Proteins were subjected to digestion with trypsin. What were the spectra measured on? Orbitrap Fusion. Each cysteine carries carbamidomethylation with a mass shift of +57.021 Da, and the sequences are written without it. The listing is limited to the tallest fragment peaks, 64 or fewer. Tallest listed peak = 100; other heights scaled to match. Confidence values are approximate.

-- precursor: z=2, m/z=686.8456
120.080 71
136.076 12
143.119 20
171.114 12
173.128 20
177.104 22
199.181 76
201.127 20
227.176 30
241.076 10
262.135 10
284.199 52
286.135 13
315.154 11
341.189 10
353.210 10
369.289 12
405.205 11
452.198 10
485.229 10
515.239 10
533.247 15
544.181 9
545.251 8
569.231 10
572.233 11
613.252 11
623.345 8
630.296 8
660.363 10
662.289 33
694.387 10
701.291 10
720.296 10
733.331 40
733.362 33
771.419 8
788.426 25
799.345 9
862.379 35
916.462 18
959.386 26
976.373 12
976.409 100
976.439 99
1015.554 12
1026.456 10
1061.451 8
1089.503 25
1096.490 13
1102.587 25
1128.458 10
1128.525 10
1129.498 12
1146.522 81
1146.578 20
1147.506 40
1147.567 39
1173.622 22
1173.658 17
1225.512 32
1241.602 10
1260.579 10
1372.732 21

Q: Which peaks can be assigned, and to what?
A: 405.205 = y3; 533.247 = y4; 662.289 = y5; 733.331 = y6; 862.379 = y7; 976.409 = y8; 1089.503 = y9; 545.251 = y9++; 1146.522 = y10; 227.176 = b2; 284.199 = b3; 515.239 = y4-H2O; 959.386 = y8-NH3; 1128.525 = y10-H2O; 1129.498 = y10-NH3; 1241.602 = y11-H2O; 623.345 = b6-NH3; 694.387 = b7-NH3; 199.181 = a2

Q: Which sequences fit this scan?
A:
#1 LLGINEAEQEEK [almost certain]

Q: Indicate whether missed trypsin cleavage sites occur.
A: Zero missed sites.